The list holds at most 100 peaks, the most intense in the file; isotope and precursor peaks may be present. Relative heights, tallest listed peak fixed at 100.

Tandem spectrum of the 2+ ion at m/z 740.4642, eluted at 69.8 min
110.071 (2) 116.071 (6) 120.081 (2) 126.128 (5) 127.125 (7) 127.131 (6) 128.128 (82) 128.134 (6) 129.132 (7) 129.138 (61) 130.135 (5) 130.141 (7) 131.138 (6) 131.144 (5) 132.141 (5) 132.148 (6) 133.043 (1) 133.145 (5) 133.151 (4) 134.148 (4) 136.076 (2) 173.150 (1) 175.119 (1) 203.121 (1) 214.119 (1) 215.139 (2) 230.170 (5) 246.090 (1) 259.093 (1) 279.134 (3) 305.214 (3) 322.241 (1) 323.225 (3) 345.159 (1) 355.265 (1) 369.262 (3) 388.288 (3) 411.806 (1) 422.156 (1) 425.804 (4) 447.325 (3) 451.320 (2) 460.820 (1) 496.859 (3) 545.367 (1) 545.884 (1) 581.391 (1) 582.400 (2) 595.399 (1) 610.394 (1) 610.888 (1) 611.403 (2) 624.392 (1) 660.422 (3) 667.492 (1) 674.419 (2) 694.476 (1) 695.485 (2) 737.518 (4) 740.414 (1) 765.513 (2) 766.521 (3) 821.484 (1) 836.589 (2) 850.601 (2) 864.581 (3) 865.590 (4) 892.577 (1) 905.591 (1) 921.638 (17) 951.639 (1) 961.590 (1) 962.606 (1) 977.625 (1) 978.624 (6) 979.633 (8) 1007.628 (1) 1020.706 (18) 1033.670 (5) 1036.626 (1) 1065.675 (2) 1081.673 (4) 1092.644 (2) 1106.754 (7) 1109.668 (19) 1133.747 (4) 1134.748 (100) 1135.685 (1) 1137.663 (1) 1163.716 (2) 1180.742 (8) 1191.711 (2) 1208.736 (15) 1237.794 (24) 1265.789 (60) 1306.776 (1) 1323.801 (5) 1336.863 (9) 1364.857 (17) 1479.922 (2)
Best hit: (tmtpro)-K(tmtpro)LAVNMVP
Match probability: 99%
Chemical formula: C55[13C]14H120N12[15N]4O16S; Bond coverage: 7 of 7; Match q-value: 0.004; Peptide ends: one end was not made by the enzyme
Matched peaks:
116.071  y1
126.128  reporter
127.125  reporter
127.131  reporter
128.128  reporter
128.134  reporter
129.132  reporter
129.138  reporter
130.135  reporter
130.141  reporter
131.138  reporter
131.144  reporter
132.141  reporter
132.148  reporter
133.145  reporter
133.151  reporter
134.148  reporter
214.119  internal-VN
215.139  y2
246.090  internal-NM
305.214  tag ion
345.159  internal-VNM
624.392  b6-H2O^2+
674.419  b7-NH3^2+
737.518  b1
850.601  b2
921.638  b3
1020.706  b4
1106.754  a5
1134.748  b5
1237.794  a6
1265.789  b6
1336.863  a7
1364.857  b7
1479.922  p

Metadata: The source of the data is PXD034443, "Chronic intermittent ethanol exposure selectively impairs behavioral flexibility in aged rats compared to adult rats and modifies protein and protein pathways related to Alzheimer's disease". The sample was prepared from Rattus norvegicus. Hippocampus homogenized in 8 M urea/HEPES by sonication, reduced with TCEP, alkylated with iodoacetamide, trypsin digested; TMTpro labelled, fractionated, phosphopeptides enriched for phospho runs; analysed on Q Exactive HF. The sample: material: hippocampus; time: young adult (8 weeks old at start); tmt mix: ethanol gavage and water gavage rats; fraction: 18. The proteins were cleaved with trypsin. The instrument used was Q Exactive HF.